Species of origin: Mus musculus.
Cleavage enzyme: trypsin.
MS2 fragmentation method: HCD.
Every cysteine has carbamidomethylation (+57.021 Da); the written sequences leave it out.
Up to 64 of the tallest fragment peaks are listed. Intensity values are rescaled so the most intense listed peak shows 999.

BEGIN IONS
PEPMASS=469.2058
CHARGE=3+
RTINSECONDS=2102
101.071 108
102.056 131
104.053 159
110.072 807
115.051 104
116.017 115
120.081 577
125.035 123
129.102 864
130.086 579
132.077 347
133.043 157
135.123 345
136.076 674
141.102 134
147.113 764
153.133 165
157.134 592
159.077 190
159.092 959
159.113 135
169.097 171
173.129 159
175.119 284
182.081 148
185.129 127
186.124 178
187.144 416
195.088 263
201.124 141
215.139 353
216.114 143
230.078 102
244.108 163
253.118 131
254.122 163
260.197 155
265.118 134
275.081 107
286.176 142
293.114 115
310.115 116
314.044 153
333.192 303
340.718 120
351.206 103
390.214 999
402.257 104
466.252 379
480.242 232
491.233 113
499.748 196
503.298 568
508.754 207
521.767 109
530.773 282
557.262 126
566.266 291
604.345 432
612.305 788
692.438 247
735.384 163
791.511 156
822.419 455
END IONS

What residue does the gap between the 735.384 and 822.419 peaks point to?
A difference of 87.035 is observed; it matches serine (S), residue mass 87.032.

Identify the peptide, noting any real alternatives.
NCDGHSMTLGWK (confidence 0.99)

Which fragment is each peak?
104.053 imm M, 110.072 imm H, 129.102 y1-18, 130.086 y1-17, 133.043 imm C(cam), 147.113 y1, 159.092 imm W, 187.144 internal TL-28, 195.088 internal GH, 215.139 internal TL, 216.114 internal GW-28, 244.108 internal GW, 275.081 b2, 310.115 internal DGH, 333.192 y2, 390.214 y3, 480.242 y8^2, 499.748 y9-18^2, 503.298 y4, 508.754 y9^2, 557.262 y10-18^2, 566.266 y10^2, 604.345 y5, 735.384 y6, 822.419 y7